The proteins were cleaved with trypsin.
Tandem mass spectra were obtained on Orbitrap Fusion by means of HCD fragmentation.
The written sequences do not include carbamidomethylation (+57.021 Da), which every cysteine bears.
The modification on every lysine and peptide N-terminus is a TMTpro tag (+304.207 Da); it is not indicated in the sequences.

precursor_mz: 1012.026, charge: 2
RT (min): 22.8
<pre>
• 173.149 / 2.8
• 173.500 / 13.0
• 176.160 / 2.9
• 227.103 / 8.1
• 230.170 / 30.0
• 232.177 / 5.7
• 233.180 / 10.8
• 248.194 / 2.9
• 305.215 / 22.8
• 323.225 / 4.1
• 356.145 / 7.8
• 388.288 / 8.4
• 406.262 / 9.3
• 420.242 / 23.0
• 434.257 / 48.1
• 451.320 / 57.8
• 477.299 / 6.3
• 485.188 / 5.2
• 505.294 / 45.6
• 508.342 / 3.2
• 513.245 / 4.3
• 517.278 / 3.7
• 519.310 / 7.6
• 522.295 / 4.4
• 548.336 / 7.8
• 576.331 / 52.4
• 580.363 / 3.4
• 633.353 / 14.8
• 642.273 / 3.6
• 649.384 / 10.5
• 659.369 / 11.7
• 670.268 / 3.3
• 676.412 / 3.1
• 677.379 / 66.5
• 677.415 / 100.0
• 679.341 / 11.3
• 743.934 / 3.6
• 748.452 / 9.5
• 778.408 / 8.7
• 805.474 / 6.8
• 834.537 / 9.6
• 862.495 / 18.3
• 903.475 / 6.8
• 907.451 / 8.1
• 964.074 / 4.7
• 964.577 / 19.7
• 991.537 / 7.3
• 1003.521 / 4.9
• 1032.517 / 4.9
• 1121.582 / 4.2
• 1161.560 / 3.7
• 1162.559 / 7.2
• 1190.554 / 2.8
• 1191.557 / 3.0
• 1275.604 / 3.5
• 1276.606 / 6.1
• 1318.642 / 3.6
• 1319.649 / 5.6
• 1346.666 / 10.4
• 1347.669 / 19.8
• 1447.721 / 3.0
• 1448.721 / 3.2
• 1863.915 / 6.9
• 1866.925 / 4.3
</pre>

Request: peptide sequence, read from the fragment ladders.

In neutral form, the 2+ precursor at m/z 1012.026 has a mass of 2022.037 Da.

y series, read from the C-terminus, beginning at water plus a proton (19.018):
y1 451.320: +432.302 = K(+304.21)
y2 580.363: +129.043 = E
y3 677.415: +97.052 = P
y4 748.452: +71.037 = A
y5 805.474: +57.022 = G
y6 862.495: +57.021 = G
y7 991.537: +129.042 = E
y 1447.721: +456.184 = a gap (residues unknown)
Interval from the last y ion to the full peptide (MH+): 575.32 = perhaps D + R, after taking off the terminal +304.21 (order unknown)

The b ladder begins at 1.007 (a proton) and is read from the N-terminus:
b1 434.257: +433.250 = E with the terminal +304.21
b2 505.294: +71.037 = A
b3 576.331: +71.037 = A
b4 677.379: +101.048 = T
b6 903.475: +226.096 = perhaps E + P (order unknown)
b7 1032.517: +129.042 = E
b8 1161.560: +129.043 = E
b 1275.604: +114.044 = tentatively N, or G + G

Result: EAAT(226.096 Da)EEGGAPEK, incomplete where a mass is shown.

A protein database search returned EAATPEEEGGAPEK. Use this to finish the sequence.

226.096: PE, 226.095 by calculation
Total: 2022.040 Da calculated, 2022.037 Da from the precursor.

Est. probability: 99%
Labelled peaks:
* 227.103 = internal PE
* 305.215 = cleaved tag
* 356.145 = internal PEE
* 406.262 = a1
* 434.257 = b1
* 451.320 = y1
* 477.299 = a2
* 485.188 = internal PEEE
* 505.294 = b2
* 548.336 = a3
* 576.331 = b3
* 580.363 = y2
* 649.384 = a4
* 659.369 = b4-18
* 677.379 = b4
* 677.415 = y3
* 748.452 = y4
* 805.474 = y5
* 862.495 = y6
* 903.475 = b6
* 991.537 = y7
* 1003.521 = prec-17(2+)
* 1032.517 = b7
* 1161.560 = b8
* 1275.604 = b10
* 1447.721 = y11
* 1448.721 = y11 isotope